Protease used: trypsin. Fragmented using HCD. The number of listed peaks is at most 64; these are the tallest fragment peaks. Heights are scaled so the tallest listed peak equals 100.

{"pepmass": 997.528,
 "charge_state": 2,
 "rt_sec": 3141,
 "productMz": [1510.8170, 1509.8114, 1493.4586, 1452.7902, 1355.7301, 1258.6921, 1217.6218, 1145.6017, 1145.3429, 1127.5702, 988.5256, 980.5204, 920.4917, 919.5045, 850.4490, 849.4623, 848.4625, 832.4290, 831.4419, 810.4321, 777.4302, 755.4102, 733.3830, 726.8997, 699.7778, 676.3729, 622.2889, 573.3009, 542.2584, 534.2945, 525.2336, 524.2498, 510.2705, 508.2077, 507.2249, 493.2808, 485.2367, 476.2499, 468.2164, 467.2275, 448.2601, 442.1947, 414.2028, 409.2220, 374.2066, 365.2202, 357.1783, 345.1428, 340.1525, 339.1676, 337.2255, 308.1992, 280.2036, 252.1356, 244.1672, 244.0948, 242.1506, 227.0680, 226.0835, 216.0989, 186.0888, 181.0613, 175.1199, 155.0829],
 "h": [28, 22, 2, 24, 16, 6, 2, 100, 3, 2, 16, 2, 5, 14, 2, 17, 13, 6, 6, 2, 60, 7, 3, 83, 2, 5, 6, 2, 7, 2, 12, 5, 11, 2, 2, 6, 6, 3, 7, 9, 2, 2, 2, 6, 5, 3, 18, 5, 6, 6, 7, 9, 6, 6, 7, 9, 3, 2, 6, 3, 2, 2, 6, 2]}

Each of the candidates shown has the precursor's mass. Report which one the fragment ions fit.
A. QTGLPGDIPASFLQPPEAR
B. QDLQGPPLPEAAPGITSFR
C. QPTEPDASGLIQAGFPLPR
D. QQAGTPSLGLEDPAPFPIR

B, QDLQGPPLPEAAPGITSFR.

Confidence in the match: 99%
Labelled peaks: 155.0829: internal GP | 175.1199: y1 | 186.0888: internal QG | 216.0989: a2 | 226.0835: b2-H2O | 227.0680: b2-NH3 | 242.1506: internal LQ | 244.0948: b2 | 252.1356: internal GPP | 308.1992: internal PPL | 339.1676: b3-H2O | 340.1525: b3-NH3 | 357.1783: b3 | 365.2202: internal GPPL | 409.2220: y3 | 414.2028: internal DLQG | 467.2275: b4-H2O | 468.2164: b4-NH3 | 485.2367: b4 | 510.2705: y4 | 524.2498: b5-H2O | 525.2336: b5-NH3 | 534.2945: internal PPLPE | 542.2584: b5 | 573.3009: y11^2 | 622.2889: b6-NH3 | 726.8997: y14^2 | 755.4102: y15^2 | 777.4302: y7 | 810.4321: y16-H2O^2 | 831.4419: b8-H2O | 832.4290: b8-NH3 | 848.4625: y8 | 919.5045: y9 | 988.5256: prec-H2O^2 | 1145.6017: y11 | 1217.6218: b12 | 1258.6921: y12 | 1355.7301: y13 | 1452.7902: y14 | 1509.8114: y15 | 1510.8170: y15 isotope